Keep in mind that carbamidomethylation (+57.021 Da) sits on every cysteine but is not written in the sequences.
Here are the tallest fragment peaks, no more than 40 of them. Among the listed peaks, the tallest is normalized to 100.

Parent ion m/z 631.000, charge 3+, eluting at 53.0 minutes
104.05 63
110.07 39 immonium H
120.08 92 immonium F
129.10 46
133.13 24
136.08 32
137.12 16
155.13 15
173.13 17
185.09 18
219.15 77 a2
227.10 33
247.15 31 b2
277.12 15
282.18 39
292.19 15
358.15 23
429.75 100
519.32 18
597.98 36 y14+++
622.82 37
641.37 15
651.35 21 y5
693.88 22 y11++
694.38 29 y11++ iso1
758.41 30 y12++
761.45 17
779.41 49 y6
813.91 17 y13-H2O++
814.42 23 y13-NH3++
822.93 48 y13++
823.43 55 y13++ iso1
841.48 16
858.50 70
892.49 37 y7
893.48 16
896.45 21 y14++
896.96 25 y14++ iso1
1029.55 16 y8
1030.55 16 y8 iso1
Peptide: VFEEKTQHLQELFSR
Match confidence: 0.99
Mods: none; Share of listed intensity explained: 52%; Bond coverage: 8 of 14; Source protein: Probable ATP-dependent RNA helicase DDX20 (DDX20, Q9UHI6); Species: Homo sapiens; Neutral mass: 1889.978 Da; Order not fixed by the main ion series: K5-Q7, E11-R15

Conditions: The biological source of the sample is Homo sapiens. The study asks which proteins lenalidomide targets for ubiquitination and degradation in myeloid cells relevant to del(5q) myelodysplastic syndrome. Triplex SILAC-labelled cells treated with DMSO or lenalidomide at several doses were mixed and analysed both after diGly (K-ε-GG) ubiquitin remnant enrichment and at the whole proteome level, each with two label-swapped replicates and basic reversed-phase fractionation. The sample: extract: whole proteome; method: triplex SILAC (light/medium/heavy), basic reversed-phase fractionation, Q Exactive; silac mix: light DMSO, medium lenalidomide 1 uM, heavy lenalidomide 10 uM; fraction: 17. Protease used: trypsin. Fragmentation | HCD.